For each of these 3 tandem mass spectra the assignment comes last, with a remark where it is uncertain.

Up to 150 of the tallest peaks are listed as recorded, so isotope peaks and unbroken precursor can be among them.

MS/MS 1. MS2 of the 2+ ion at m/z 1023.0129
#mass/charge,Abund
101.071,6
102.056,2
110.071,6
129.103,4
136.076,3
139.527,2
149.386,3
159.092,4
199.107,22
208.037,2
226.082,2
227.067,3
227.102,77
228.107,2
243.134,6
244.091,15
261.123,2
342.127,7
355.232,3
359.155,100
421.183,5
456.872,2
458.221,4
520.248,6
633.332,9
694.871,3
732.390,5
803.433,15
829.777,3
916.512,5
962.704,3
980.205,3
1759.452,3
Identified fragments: 359.155 y3+ +PEN | 458.221 y4+ +V | 421.183 b4+ | 520.248 b5+ +V | 633.332 b6+ +I | 732.390 b7+ +V | 803.433 b8+ +A | 916.512 b9+ +I | 244.091 y2-H2O+ | 342.127 y3-NH3+ | 199.107 int(PE-CO) | 227.102 int(PE) | 243.134 int(EI) | 102.056 imm(E) | 110.071 imm(H) | 228.107 int(PE) iso1
Putative peptide: PAHDVIVAINEGEIEVPEN - fairly confident

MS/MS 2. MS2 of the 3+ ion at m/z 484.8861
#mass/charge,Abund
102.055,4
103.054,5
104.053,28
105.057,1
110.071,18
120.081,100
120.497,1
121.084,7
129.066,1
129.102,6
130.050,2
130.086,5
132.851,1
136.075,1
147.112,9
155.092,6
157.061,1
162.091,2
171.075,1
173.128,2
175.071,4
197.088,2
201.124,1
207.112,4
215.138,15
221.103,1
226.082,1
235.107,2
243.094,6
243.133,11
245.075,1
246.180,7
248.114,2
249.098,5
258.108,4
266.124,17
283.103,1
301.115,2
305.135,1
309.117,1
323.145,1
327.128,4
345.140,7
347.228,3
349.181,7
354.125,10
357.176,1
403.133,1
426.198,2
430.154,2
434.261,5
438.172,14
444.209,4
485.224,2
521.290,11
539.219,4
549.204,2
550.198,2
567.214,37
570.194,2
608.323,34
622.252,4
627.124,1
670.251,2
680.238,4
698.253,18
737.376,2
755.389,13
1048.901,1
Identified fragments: none
Putative peptide: no confident match

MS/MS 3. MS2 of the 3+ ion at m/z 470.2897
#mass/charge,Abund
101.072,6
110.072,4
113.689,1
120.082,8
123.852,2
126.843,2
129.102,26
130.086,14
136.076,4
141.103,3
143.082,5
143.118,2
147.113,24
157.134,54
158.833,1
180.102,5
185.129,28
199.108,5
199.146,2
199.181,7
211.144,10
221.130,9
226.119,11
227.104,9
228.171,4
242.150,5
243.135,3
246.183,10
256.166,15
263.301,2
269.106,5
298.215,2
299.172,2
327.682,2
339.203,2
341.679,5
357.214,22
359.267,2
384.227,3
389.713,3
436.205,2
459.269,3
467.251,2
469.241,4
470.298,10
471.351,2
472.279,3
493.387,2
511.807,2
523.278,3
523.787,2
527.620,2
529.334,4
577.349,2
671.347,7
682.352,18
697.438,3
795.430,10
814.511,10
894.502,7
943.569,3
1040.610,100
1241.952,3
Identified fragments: 147.113 y1+ +K | 246.183 y2+ +V | 359.267 y3+ +I | 814.511 y7+ | 943.569 y8+ +E | 472.279 y8++ | 1040.610 y9+ +P | 577.349 y10++ +I | 185.129 b2+ +LA | 256.166 b3+ +A | 129.102 y1-H2O+ | 130.086 y1-NH3+ | 511.807 y9-H2O++ | 157.134 a2+ | 228.171 a3+ | 143.082 int(AA) | 199.108 int(PE-CO) | 211.144 int(IP) | 227.104 int(PE) | 469.241 int(PEGK[Carbamidomethyl]) | 682.352 int(PEGK[Carbamidomethyl]NV)
Putative peptide: LAAIPEGK[Carbamidomethyl]NVIVK - leaning

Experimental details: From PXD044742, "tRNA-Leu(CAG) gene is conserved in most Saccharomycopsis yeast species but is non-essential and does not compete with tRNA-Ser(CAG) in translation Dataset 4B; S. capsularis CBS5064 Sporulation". The sample was taken from Saccharomycopsis capsularis. The study asks whether the conserved tRNA-Leu(CAG) gene of Saccharomycopsis yeasts causes CUG codons to be read as leucine as well as serine, particularly in meiosis and sporulation genes. This dataset holds shotgun proteomics of sporulating Saccharomycopsis capsularis strain CBS 5064 cultures, searched for CUG-site amino acid identity. Cells scraped from sporulation plates; PreOmics iST lysis, reduction, alkylation, LysC/trypsin digestion, with or without iST fractionation; C18 nanoLC (60 or 180 min) on Q Exactive, data-dependent top-12 HCD. Digested with trypsin. These spectra were measured on Q Exactive. Fragments with a clear isotope pattern were recalculated as singly charged ions.